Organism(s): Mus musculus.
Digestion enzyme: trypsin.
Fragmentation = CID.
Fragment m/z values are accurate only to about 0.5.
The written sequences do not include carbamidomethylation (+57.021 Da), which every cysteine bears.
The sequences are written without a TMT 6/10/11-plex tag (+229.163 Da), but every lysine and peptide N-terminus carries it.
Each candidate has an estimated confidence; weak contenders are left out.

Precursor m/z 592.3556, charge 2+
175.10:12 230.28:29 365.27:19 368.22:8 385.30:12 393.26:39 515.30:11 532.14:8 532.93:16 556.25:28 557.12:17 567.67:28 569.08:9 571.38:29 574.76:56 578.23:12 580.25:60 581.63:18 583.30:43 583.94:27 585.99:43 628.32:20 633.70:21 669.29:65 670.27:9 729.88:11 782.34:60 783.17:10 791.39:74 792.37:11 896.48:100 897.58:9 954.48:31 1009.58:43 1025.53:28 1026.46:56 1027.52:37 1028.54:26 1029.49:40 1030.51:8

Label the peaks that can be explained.
y1 175.10
y4 515.30
y5 628.32
y6 791.39
b1 393.26
b2 556.25
b3 669.29
b4 782.34
b5 896.48
b6 1009.58
a1 365.27
p-H2O++ 583.30
b3 13C 670.27
b4 13C 783.17
y6 13C 792.37
b5 13C 897.58

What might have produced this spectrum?
* YYLLNIR 99%

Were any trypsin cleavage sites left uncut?
No.